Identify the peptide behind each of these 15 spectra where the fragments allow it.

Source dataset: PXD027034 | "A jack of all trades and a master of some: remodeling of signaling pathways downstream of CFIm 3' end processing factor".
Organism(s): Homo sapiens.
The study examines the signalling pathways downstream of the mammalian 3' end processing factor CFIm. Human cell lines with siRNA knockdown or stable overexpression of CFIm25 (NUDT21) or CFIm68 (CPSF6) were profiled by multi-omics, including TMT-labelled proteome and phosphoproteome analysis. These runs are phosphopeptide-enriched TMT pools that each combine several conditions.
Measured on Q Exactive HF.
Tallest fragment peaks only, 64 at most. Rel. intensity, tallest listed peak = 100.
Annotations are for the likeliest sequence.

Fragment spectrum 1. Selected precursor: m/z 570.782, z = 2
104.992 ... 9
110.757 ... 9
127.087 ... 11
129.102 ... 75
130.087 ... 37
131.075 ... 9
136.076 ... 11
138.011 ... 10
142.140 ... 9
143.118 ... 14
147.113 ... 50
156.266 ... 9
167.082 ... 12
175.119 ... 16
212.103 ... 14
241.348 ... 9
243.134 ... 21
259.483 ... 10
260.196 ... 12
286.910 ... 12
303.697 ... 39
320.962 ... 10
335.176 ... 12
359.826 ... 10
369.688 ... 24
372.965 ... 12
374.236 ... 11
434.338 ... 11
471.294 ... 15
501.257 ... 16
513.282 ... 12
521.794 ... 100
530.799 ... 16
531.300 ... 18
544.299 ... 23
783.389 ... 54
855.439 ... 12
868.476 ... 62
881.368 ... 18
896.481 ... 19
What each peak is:
y1-H2O 129.102
y1-NH3 130.087
y1 147.113
b2 243.134
y2 260.196
y4-H2O 471.294
p-H3PO4(2+) 521.794
b7-H3PO4 783.389
b7 881.368
b8-H3PO4 896.481
Leading candidate: LELES[Phospho]QTLK
Estimated confidence: 75%
Also possible: LELESQT[Phospho]LK 10%

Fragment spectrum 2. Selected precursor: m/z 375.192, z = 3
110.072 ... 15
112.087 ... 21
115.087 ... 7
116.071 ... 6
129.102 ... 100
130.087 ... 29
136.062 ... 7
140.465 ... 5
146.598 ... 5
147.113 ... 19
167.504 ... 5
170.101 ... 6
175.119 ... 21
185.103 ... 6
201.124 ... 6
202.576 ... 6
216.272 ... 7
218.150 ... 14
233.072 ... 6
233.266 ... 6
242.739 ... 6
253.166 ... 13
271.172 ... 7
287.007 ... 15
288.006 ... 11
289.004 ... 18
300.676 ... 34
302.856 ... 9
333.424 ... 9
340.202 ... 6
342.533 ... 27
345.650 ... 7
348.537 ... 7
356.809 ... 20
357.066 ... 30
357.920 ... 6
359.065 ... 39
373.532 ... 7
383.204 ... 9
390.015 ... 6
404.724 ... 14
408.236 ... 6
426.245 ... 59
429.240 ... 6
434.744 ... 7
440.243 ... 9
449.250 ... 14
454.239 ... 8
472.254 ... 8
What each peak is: no ion series assigned
Leading candidate: unknown

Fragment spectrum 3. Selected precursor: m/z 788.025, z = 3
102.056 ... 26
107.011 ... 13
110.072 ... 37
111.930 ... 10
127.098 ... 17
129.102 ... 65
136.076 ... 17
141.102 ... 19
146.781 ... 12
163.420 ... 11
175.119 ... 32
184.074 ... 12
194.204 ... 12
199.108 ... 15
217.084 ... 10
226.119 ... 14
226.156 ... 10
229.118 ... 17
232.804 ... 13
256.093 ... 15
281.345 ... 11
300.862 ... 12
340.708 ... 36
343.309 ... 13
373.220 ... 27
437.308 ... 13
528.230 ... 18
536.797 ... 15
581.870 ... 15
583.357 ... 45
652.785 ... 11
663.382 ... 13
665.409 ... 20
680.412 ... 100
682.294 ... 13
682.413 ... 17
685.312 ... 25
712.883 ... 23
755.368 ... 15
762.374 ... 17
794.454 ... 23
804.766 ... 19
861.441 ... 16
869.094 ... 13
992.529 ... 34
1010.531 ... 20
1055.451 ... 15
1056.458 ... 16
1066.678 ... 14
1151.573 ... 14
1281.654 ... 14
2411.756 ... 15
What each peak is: no ion series assigned
Leading candidate: no peptide assigned

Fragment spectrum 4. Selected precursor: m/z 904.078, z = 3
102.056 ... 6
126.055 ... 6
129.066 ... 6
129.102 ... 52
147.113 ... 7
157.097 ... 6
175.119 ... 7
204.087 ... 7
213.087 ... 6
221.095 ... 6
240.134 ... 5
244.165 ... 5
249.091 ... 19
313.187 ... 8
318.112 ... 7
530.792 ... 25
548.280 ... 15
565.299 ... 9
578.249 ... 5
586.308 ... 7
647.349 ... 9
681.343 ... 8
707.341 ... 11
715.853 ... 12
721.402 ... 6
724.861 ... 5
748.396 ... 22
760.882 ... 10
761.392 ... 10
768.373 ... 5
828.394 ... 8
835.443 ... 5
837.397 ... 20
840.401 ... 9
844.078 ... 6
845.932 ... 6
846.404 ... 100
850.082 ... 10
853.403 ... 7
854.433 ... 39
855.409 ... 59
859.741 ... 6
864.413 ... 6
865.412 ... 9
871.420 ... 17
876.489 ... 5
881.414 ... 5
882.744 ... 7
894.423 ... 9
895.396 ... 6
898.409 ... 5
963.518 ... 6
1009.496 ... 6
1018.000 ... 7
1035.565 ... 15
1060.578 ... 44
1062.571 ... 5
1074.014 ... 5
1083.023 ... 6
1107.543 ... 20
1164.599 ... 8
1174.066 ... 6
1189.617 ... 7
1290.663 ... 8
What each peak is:
imm. E 102.056
y1 175.119
a2 221.095
b2 249.091
int PSK 313.187
b3-H2O 318.112
y10(2+) 530.792
y5 548.280
b5 578.249
y11-H2O(2+) 586.308
y6 647.349
y7 748.396
y14(2+) 760.882
y14(2+) M+1 761.392
y16-NH3(2+) 853.403
p-H3PO4(3+) 871.420
y8 876.489
p-CH4SO(3+) 882.744
p-NH3(3+) 898.409
y9 963.518
y19-H3PO4(2+) 1018.000
y10 1060.578
y11 1189.617
y12 1290.663
Leading candidate: M[Oxidation]TSLET[Phospho]KTSDTETEPSKTVSTANR
Estimated confidence: 35%
Also possible: M[Oxidation]TSLETKT[Phospho]SDTETEPSKTVSTANR 30%; M[Oxidation]TSLETKTS[Phospho]DTETEPSKTVSTANR 30%

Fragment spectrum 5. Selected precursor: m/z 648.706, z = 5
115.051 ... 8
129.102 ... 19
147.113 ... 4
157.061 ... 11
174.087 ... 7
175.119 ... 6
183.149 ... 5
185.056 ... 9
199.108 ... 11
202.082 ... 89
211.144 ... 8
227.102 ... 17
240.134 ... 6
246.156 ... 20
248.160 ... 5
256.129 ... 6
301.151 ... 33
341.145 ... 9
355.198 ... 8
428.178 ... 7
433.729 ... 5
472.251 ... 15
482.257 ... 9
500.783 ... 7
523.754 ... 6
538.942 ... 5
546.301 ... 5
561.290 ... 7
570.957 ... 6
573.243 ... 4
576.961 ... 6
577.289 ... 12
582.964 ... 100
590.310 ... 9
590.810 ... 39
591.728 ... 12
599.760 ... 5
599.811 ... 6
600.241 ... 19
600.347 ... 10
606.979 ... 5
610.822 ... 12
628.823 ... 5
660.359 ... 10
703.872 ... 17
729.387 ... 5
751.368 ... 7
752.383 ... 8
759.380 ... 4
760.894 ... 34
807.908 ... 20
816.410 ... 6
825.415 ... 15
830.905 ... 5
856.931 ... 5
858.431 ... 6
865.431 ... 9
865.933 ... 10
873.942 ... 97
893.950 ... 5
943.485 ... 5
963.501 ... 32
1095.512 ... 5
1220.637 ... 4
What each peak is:
a2 174.087
y1 175.119
b2-NH3 185.056
int PT 199.108
b2 202.082
int PE 227.102
y2 246.156
b3 301.151
int PEN 341.145
int EKP 355.198
int PENS 428.178
y7(2+) 433.729
y4 472.251
y8(2+) 482.257
y9(2+) 546.301
y15(3+) 582.964
y5 600.347
y10(2+) 610.822
y11(2+) 660.359
y12(2+) 703.872
y6 729.387
y13-NH3(2+) 752.383
y13(2+) 760.894
y14-H2O(2+) 816.410
y14(2+) 825.415
y15-NH3(2+) 865.431
y15-NH3(2+) M+1 865.933
y15(2+) 873.942
y8 963.501
y10 1220.637
Leading candidate: SNVVS[Phospho]PTKNEDNGAPENSVEKPHEKPEAR
Estimated confidence: 85%
Also possible: SNVVSPT[Phospho]KNEDNGAPENSVEKPHEKPEAR 10%
Elemental formula: C131H212N41O53P; Calculated monoisotopic mass: 3238.4892 Da; Bond coverage: 16 of 28

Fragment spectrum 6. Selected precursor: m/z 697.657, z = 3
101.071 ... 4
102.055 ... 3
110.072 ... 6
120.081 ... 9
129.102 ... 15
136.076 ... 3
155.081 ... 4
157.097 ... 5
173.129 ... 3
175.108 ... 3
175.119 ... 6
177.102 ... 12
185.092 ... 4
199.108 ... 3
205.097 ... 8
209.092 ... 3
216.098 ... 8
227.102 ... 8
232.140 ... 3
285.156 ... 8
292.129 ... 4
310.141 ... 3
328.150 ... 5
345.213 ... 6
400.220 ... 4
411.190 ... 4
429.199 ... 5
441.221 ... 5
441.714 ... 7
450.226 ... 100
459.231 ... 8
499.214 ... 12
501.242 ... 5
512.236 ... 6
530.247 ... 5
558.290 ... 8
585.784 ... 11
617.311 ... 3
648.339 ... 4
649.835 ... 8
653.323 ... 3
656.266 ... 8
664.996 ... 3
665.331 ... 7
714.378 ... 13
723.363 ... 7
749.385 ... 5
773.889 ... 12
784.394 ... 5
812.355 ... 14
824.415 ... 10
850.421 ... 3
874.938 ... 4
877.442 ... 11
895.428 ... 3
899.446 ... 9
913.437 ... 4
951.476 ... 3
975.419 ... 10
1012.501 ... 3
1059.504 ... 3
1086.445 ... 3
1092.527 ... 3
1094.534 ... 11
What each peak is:
imm. F 120.081
int GV-CO 129.102
int GV 157.097
y1 175.119
b2-H2O 227.102
b3-H2O 328.150
int KGVD 400.220
b4-H2O 429.199
y8-H3PO4(2+) 450.226
y8(2+) 499.214
b5-H2O 530.247
y11-H3PO4(2+) 585.784
y12-H3PO4(2+) 649.835
b12(2+) 653.323
p-H3PO4(3+) 664.996
p-H3PO4(3+) M+1 665.331
y13-H3PO4(2+) 723.363
y14-H3PO4(2+) 773.889
y15-H3PO4(2+) 824.415
y16-H3PO4(2+) 874.938
y8-H3PO4 899.446
b10 1094.534
Leading candidate: [Acetyl]-TTTTTFKGVDPNSRNSS[Phospho]R
Estimated confidence: 35%
Also possible: [Acetyl]-TTTTTFKGVDPNS[Phospho]RNSSR 30%; [Acetyl]-TTTTTFKGVDPNSRNS[Phospho]SR 30%

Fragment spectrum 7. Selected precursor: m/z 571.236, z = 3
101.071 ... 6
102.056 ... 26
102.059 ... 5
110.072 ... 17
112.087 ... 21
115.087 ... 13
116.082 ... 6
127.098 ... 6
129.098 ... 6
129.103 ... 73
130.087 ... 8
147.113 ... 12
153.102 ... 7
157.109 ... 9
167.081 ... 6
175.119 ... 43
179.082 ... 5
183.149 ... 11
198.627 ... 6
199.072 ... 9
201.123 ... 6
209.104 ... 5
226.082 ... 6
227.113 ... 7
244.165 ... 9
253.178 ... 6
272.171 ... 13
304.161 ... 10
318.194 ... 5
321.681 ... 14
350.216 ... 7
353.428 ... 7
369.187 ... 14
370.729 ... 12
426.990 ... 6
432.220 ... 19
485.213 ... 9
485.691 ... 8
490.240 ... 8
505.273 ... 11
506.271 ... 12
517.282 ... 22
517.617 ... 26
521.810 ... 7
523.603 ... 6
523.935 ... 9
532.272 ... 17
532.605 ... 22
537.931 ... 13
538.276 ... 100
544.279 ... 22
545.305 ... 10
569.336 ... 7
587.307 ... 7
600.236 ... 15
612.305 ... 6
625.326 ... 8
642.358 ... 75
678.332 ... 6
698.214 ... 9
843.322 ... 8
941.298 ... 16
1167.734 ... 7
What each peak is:
imm. Q 101.071
imm. E 102.056
imm. R-NH3 112.087
y1-H2O 157.109
y1 175.119
b2-NH3 227.113
y2 304.161
y5(2+) 321.681
y3 432.220
b5-H3PO4 485.213
y4 545.305
b6-H3PO4 600.236
y5-NH3 625.326
y5 642.358
b6 698.214
b8-H3PO4 843.322
b8 941.298
Leading candidate: SRDS[Phospho]GDENEPIQER
Estimated confidence: 70%
Also possible: S[Phospho]RDSGDENEPIQER 30%

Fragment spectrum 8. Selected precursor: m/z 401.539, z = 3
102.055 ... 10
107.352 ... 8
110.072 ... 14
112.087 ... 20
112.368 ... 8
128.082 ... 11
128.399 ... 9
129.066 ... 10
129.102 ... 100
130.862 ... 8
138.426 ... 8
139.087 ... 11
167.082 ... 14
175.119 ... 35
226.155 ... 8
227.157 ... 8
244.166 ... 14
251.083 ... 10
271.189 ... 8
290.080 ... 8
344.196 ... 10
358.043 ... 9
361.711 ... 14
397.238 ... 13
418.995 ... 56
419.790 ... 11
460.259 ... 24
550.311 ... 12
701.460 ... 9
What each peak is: no ion series assigned
Leading candidate: unassigned

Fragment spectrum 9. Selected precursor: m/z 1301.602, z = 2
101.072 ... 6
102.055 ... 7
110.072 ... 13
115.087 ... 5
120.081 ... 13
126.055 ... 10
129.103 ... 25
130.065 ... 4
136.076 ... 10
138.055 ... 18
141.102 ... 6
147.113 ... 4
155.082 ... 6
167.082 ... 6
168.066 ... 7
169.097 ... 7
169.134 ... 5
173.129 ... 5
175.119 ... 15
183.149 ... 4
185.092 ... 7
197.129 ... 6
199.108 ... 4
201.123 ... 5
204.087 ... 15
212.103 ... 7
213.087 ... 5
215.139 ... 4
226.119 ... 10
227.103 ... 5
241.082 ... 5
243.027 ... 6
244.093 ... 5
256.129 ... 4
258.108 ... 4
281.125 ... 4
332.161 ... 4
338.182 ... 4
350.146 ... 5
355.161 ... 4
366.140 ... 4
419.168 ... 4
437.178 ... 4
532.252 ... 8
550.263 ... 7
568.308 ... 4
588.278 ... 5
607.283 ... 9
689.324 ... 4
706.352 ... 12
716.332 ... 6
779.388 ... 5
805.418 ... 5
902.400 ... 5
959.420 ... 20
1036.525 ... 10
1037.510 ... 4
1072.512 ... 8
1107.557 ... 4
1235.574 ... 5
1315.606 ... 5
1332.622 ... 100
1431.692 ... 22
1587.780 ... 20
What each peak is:
imm. Q 101.072
imm. E 102.055
imm. Y 136.076
int VP-CO 169.134
int SL-CO 173.129
y1 175.119
int VP 197.129
int SL 201.123
int PN 212.103
int GGE 244.093
int EQ 258.108
b3-H2O 332.161
y2 338.182
int PNSLGV 568.308
y4 588.278
y5 716.332
y7 902.400
y8 959.420
y9 1072.512
y10 1235.574
y11-NH3 1315.606
y11 1332.622
y12 1431.692
y14 1587.780
Leading candidate: YSVSS[Phospho]PNSLGVVPYLGGEQSYYR
Estimated confidence: 50%
Also possible: YSVSSPNS[Phospho]LGVVPYLGGEQSYYR 20%; YSVS[Phospho]SPNSLGVVPYLGGEQSYYR 15%; YS[Phospho]VSSPNSLGVVPYLGGEQSYYR 10%

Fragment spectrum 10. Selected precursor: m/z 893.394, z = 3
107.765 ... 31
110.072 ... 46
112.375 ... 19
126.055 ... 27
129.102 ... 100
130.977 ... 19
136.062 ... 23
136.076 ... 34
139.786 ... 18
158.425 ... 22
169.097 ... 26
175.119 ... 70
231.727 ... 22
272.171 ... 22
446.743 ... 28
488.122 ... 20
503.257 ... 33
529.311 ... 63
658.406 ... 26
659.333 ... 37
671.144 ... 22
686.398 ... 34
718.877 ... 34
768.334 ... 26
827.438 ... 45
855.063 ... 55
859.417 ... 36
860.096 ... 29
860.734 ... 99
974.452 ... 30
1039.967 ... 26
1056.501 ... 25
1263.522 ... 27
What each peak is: no ion series assigned
Leading candidate: no peptide assigned

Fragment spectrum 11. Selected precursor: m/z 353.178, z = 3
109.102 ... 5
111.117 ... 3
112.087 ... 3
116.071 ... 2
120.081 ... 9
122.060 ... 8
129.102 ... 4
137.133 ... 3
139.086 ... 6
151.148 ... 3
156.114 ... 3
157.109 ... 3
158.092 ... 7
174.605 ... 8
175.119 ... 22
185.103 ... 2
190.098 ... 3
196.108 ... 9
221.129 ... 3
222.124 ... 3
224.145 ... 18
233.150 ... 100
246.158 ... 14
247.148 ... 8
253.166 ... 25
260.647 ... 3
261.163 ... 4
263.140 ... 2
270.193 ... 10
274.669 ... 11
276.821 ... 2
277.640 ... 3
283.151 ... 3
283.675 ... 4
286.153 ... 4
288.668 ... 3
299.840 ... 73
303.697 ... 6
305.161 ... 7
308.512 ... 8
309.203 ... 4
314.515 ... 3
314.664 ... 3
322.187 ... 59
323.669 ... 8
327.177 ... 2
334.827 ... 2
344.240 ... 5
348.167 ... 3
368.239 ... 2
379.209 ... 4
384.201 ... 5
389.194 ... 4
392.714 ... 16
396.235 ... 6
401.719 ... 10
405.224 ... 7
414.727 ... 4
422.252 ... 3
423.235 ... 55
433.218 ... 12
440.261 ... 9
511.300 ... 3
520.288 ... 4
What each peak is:
imm. R-NH3 112.087
imm. F 120.081
y1-H2O 157.109
y1-NH3 158.092
y1 175.119
b2-NH3 253.166
y4(2+) 260.647
b2 270.193
y2-NH3 305.161
y2 322.187
y3-H2O 405.224
y3 423.235
b4-H3PO4 440.261
y4 520.288
Leading candidate: IRTS[Phospho]PTFR
Estimated confidence: 70%
Also possible: IRT[Phospho]SPTFR 30%

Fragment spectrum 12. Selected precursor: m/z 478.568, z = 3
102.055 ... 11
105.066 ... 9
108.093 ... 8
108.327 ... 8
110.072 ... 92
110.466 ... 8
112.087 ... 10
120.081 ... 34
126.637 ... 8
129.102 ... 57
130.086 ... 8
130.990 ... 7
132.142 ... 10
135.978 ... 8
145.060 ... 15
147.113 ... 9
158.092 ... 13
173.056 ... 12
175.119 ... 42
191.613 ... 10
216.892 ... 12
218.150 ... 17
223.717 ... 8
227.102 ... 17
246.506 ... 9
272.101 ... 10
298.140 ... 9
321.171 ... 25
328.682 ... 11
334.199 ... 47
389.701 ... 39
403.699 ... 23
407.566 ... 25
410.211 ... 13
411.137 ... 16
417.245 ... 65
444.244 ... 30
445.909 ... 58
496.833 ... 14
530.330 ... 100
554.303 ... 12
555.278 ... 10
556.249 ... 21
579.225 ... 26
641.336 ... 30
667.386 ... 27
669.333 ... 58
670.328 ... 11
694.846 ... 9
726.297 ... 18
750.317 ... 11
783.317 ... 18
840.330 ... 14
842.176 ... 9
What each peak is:
imm. E 102.055
imm. H 110.072
imm. R-NH3 112.087
y1-NH3 158.092
y1 175.119
y5(2+) 334.199
b7-H3PO4(2+) 403.699
y3 417.245
p-H3PO4(3+) 445.909
y4 530.330
b5-H3PO4 556.249
y5 667.386
b6-H3PO4 669.333
b6-H3PO4 M+1 670.328
Leading candidate: DSRQS[Phospho]IHILER
Estimated confidence: 60%
Also possible: DS[Phospho]RQSIHILER 40%

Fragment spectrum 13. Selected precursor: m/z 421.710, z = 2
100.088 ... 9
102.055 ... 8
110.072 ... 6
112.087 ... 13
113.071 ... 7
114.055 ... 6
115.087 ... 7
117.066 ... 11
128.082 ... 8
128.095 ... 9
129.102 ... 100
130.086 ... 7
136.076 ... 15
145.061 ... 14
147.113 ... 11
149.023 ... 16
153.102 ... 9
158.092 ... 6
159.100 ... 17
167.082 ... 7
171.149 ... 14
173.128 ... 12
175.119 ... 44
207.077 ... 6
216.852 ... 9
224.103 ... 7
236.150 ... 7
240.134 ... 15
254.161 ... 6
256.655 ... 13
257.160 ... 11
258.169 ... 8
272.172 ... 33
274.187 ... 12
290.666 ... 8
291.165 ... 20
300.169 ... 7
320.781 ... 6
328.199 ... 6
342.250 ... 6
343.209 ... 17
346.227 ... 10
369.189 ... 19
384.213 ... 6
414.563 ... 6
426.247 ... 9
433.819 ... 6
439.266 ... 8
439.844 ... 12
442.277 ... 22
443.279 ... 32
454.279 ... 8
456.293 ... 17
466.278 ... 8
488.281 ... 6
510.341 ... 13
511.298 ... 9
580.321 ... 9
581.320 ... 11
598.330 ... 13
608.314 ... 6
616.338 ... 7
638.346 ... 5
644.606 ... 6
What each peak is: no ion series assigned
Leading candidate: unidentified

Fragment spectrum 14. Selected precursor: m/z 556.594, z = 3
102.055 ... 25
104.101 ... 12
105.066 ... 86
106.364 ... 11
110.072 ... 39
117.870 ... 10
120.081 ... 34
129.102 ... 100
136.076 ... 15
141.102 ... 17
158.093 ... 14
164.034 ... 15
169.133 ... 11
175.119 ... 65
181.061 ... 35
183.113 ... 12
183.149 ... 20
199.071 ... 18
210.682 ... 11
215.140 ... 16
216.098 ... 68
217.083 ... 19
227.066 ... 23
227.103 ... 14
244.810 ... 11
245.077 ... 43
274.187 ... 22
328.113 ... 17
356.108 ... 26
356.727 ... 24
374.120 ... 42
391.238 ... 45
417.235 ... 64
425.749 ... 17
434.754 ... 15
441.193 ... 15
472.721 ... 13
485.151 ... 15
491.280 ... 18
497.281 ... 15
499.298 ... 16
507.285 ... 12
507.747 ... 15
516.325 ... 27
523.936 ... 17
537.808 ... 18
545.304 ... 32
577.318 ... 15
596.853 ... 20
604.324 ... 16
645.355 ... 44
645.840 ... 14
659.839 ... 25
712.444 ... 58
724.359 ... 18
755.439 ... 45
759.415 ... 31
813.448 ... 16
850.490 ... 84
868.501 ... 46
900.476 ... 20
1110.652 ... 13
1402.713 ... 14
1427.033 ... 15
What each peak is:
imm. E 102.055
y1-NH3 158.093
y1 175.119
b2-NH3 199.071
b2 216.098
y2 274.187
b3-NH3 328.113
int EDE-H2O 356.108
y6(2+) 356.727
int EDE 374.120
y7-H3PO4(2+) 391.238
y8-H3PO4(2+) 434.754
y4-NH3 499.298
y4 516.325
p-H3PO4(3+) 523.936
y6 712.444
y8-H3PO4 868.501
Leading candidate: SQEDEISS[Phospho]PVNKVR
Estimated confidence: 95%
Elemental formula: C65H111N20O29P; Calculated monoisotopic mass: 1666.7563 Da; Bond coverage: 5 of 13

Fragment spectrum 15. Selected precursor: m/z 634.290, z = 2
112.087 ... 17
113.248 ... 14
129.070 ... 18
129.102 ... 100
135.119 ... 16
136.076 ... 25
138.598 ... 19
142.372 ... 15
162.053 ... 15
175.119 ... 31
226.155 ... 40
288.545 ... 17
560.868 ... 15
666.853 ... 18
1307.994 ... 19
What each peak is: no ion series assigned
Leading candidate: no reliable match